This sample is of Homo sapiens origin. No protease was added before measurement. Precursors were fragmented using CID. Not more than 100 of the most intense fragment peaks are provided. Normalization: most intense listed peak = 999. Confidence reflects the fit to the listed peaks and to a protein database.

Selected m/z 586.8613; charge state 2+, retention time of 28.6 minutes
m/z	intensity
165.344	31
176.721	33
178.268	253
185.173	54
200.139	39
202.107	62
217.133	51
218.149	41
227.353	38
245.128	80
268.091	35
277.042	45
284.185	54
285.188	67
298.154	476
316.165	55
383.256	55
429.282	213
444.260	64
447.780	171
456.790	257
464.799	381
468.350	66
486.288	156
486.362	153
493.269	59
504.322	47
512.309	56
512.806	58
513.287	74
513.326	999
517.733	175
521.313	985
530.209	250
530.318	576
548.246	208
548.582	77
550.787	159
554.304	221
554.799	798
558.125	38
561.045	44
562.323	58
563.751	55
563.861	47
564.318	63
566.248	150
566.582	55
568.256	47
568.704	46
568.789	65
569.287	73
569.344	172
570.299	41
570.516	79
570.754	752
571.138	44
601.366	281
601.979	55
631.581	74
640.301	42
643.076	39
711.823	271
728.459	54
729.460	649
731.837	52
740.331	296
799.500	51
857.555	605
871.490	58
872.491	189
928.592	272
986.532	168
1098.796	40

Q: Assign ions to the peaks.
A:
  200.139 internal AK
  217.133 a2
  245.128 b2
  298.154 b3-H2O
  316.165 b3
  429.282 y7(2+)
  444.260 b4
  456.790 b8(2+)
  464.799 y8(2+)
  504.322 y9-H2O(2+)
  512.309 b9-H2O(2+)
  512.806 b9-H2O(2+) M+1
  513.326 y9(2+)
  521.313 b9(2+)
  601.366 y5
  728.459 b6
  729.460 y6
  799.500 b7
  857.555 y7
  928.592 y8

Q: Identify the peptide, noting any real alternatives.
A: FPAKKRALEL
Confidence in the match: very high, 99%

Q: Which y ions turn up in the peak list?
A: y5, y6, y7, y8 and y9.